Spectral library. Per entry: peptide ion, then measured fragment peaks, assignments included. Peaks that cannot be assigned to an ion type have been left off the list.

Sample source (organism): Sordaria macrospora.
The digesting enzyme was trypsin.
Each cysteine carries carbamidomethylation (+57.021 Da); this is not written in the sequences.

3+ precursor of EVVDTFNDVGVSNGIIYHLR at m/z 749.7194
169.098 ... 3 = int. VS-H2O
175.119 ... 13 = y1
187.108 ... 6 = int. VS
189.088 ... 4 = int. DT-CO
201.123 ... 63 = a2
202.083 ... 3 = int. SN
211.108 ... 12 = b2-H2O
215.103 ... 13 = int. VD
217.082 ... 8 = int. DT
221.128 ... 6 = int. TF-CO
229.118 ... 34 = b2
230.077 ... 7 = int. ND
249.124 ... 5 = int. TF
262.120 ... 4 = int. FN
272.124 ... 3 = int. DVG
288.203 ... 9 = y2
298.141 ... 8 = int. VDT-H2O
310.175 ... 7 = b3-H2O
316.151 ... 8 = int. VDT
329.144 ... 6 = int. NDV
386.167 ... 3 = int. NDVG
425.202 ... 4 = b4-H2O
425.260 ... 19 = y3
478.190 ... 8 = int. DTFN
526.249 ... 9 = b5-H2O
536.798 ... 4 = y9(2+)
544.264 ... 3 = b5
588.325 ... 35 = y4
606.329 ... 3 = y11-NH3(2+)
614.844 ... 7 = y11(2+)
664.387 ... 5 = y12(2+)
701.410 ... 46 = y5
721.887 ... 4 = y13(2+)
778.915 ... 7 = y14(2+)
814.497 ... 10 = y6
852.458 ... 6 = y15(2+)
871.518 ... 25 = y7
902.966 ... 4 = y16(2+)
951.489 ... 4 = y17-H2O(2+)
951.969 ... 3 = y17-NH3(2+)
960.475 ... 6 = y17(2+)
968.519 ... 3 = y8-NH3
985.555 ... 25 = y8
1001.491 ... 3 = y18-NH3(2+)
1010.015 ... 4 = y18(2+)
1054.571 ... 6 = y9-H2O
1055.561 ... 10 = y9-NH3
1072.591 ... 92 = y9
1171.658 ... 14 = y10
1210.651 ... 3 = y11-H2O
1211.659 ... 9 = y11-NH3
1228.680 ... 100 = y11
1327.747 ... 16 = y12
1442.773 ... 12 = y13
1556.816 ... 7 = y14
Assignment confidence: 99%

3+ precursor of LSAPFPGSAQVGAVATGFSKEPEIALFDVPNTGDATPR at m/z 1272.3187
272.171 ... 5 = y2
313.150 ... 3 = int. PNT
356.194 ... 3 = y3-NH3
369.212 ... 3 = b4
411.222 ... 3 = int. PEIA
441.208 ... 7 = int. PGSAQ
444.256 ... 20 = y4
488.287 ... 5 = a5
498.269 ... 5 = b5-H2O
516.279 ... 3 = b5
540.275 ... 13 = int. PGSAQV
616.306 ... 3 = y6
831.398 ... 4 = y8
928.447 ... 100 = y9
1027.515 ... 51 = y10
1055.536 ... 3 = b11
1142.541 ... 36 = y11
1183.606 ... 2 = b13
1289.612 ... 44 = y12
1316.659 ... 2 = y25(2+)
1402.698 ... 21 = y13
1473.728 ... 33 = y14
1586.815 ... 9 = y15
1641.811 ... 2 = b18-NH3
1650.329 ... 2 = y33(2+)
1812.910 ... 18 = y17
1813.901 ... 36 = y17+i
1941.974 ... 7 = y18
2533.248 ... 15 = y24
3282.581 ... 10 = y33-NH3
Assignment confidence: 99%

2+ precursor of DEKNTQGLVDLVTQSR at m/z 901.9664
175.118 ... 5 = y1
216.098 ... 1 = int. NT
217.081 ... 2 = a2
243.145 ... 2 = int. KN
245.077 ... 3 = b2
262.151 ... 7 = y2
344.193 ... 1 = int. KNT
354.175 ... 2 = int. EKN-H2O
355.160 ... 6 = b3-H2O
372.189 ... 5 = int. EKN
373.172 ... 6 = b3
390.211 ... 7 = y3
469.201 ... 7 = b4-H2O
470.186 ... 7 = b4-NH3
474.226 ... 2 = y4-NH3
487.213 ... 20 = b4
491.256 ... 34 = y4
570.252 ... 4 = b5-H2O
571.238 ... 2 = b5-NH3
588.261 ... 10 = b5
590.326 ... 13 = y5
686.389 ... 1 = y6-NH3
698.307 ... 4 = b6-H2O
699.291 ... 3 = b6-NH3
703.408 ... 39 = y6
716.320 ... 10 = b6
773.341 ... 2 = b7
779.930 ... 11 = y14(2+)
801.405 ... 1 = y7-NH3
818.436 ... 42 = y7
844.454 ... 7 = y15(2+)
868.422 ... 1 = b8-H2O
869.397 ... 2 = b8-NH3
886.425 ... 5 = b8
892.959 ... 8 = p-H2O(2+)
893.451 ... 12 = p-NH3(2+)
917.504 ... 42 = y8
985.485 ... 5 = b9
1030.589 ... 19 = y9
1083.490 ... 2 = b10-NH3
1087.609 ... 100 = y10
1100.519 ... 8 = b10
1197.649 ... 5 = y11-H2O
1198.641 ... 16 = y11-NH3
1213.607 ... 2 = b11
1215.669 ... 37 = y11
1295.637 ... 2 = b12-NH3
1312.667 ... 5 = b12
1316.721 ... 62 = y12
1396.687 ... 4 = b13-NH3
1430.757 ... 60 = y13
Assignment confidence: 99%

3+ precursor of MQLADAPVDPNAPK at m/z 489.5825
101.070 ... 1 = imm. Q
104.053 ... 11 = imm. M
129.102 ... 4 = y1-H2O
130.087 ... 1 = y1-NH3
147.112 ... 5 = y1
157.135 ... 4 = int. LA-CO
169.134 ... 15 = int. PV-CO
185.130 ... 3 = int. LA
187.072 ... 2 = int. AD
197.128 ... 7 = int. PV
212.103 ... 9 = int. PN
214.155 ... 1 = int. QL-CO
226.155 ... 5 = y2-H2O
242.151 ... 3 = int. QL
243.082 ... 4 = b2-NH3
244.165 ... 29 = y2
258.110 ... 3 = int. ADA
260.106 ... 20 = b2
263.653 ... 8 = y5(2+)
268.166 ... 1 = int. APV
283.140 ... 15 = int. PNA
300.155 ... 8 = int. LAD
312.155 ... 18 = int. PVD
313.190 ... 4 = int. QLA
315.203 ... 11 = y3
327.130 ... 5 = int. DPN
371.194 ... 3 = int. LADA
373.191 ... 7 = b3
383.193 ... 3 = int. DAPV
398.164 ... 7 = int. DPNA
412.221 ... 1 = y4-NH3
428.216 ... 4 = int. QLAD
429.246 ... 5 = y4
444.229 ... 4 = b4
509.276 ... 5 = y5-NH3
526.298 ... 100 = y5
541.242 ... 7 = b5-H2O
542.230 ... 1 = b5-NH3
559.255 ... 14 = b5
594.290 ... 5 = int. PVDPNA
602.299 ... 5 = a6
612.281 ... 6 = b6-H2O
613.271 ... 4 = b6-NH3
630.290 ... 29 = b6
641.325 ... 41 = y6
727.339 ... 1 = b7
740.391 ... 21 = y7
837.441 ... 28 = y8
Assignment confidence: 99%

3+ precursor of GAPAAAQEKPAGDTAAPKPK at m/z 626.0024
129.065 ... 7 = b2
129.102 ... 40 = y1-H2O
147.113 ... 4 = y1
226.119 ... 13 = b3
226.155 ... 63 = y2-H2O
240.134 ... 50 = int. APA
244.166 ... 50 = y2
269.163 ... 6 = a4
271.140 ... 7 = int. AAQ
297.156 ... 12 = b4
297.193 ... 7 = int. KPA
311.171 ... 14 = int. APAA
329.145 ... 7 = int. AQE
340.199 ... 9 = a5
341.147 ... 7 = int. PAGD
368.192 ... 17 = b5
372.260 ... 2 = y3
386.205 ... 2 = int. QEK
400.183 ... 8 = int. AAQE
411.236 ... 2 = a6
439.231 ... 15 = b6
451.305 ... 2 = y4-H2O
469.314 ... 29 = y4
526.792 ... 9 = y11(2+)
540.353 ... 15 = y5
568.271 ... 11 = int. PAAAQE
583.315 ... 6 = y18(3+)
590.839 ... 2 = y12(2+)
611.390 ... 13 = y6
646.358 ... 1 = y13-H2O(2+)
710.382 ... 3 = y14-H2O(2+)
754.910 ... 13 = y15(2+)
790.425 ... 19 = y16(2+)
825.954 ... 12 = y17(2+)
865.964 ... 2 = y18-NH3(2+)
874.468 ... 3 = y18(2+)
884.481 ... 18 = y9
955.511 ... 11 = y10
1034.557 ... 2 = y11-H2O
1052.574 ... 100 = y11
1180.666 ... 8 = y12
1420.758 ... 25 = y14-NH3
1562.831 ... 12 = y16-NH3
Assignment confidence: 98%